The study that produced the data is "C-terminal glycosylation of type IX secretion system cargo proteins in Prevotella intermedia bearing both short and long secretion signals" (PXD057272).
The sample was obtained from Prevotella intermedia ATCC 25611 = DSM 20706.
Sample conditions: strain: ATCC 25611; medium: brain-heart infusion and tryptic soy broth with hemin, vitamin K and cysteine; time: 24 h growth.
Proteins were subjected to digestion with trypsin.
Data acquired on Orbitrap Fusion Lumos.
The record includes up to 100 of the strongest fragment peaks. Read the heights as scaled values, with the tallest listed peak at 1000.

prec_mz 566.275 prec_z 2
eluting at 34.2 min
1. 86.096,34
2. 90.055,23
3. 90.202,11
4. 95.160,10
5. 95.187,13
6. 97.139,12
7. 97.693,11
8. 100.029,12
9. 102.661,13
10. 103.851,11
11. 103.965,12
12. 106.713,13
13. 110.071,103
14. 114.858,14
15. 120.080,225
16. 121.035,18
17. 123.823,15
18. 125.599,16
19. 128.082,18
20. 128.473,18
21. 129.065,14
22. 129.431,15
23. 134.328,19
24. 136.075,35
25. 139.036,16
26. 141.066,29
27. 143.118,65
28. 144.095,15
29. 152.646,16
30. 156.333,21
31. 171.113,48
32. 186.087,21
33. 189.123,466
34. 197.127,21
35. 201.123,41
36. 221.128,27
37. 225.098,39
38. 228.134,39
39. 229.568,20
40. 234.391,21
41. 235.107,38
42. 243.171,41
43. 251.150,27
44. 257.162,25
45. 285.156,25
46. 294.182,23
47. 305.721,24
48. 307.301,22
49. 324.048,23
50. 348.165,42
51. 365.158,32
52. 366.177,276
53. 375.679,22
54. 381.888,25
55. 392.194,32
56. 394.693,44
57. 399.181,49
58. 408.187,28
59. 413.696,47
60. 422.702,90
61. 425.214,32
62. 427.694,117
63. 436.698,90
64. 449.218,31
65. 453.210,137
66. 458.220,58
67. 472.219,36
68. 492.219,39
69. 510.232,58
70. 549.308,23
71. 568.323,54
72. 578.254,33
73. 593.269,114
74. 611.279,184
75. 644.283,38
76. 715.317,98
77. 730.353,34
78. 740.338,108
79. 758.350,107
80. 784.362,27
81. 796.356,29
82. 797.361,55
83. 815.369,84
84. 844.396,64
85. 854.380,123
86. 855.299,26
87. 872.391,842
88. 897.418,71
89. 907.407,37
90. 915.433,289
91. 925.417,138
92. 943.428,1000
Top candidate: DLHSGTFGGAVA - 0.99
Modifications: none
Formula: C49H74N14O17
Monoisotopic mass: 1130.5356 Da
Share of listed intensity explained: 77%
Neutral mass: 1130.535 Da
Fragment ions: 86.096 -> imm. L/I, 90.055 -> y1, 110.071 -> imm. H, 120.080 -> imm. F, 129.065 -> GA internal, 171.113 -> y2-18, 186.087 -> GGA internal, 189.123 -> y2, 201.123 -> a2, 225.098 -> HS internal, 228.134 -> GAV internal, 251.150 -> LH internal, 285.156 -> GGAV internal, 348.165 -> b3-18, 366.177 -> b3, 399.181 -> b8-18^2, 408.187 -> b8^2, 425.214 -> a4, 427.694 -> b9-18^2, 436.698 -> b9^2, 453.210 -> b4, 472.219 -> b10^2, 492.219 -> b5-18, 510.232 -> b5, 593.269 -> b6-18, 611.279 -> b6, 730.353 -> a7, 740.338 -> b7-18, 758.350 -> b7, 797.361 -> b8-18, 815.369 -> b8, 844.396 -> a9, 854.380 -> b9-18, 872.391 -> b9, 915.433 -> a10, 925.417 -> b10-18, 943.428 -> b10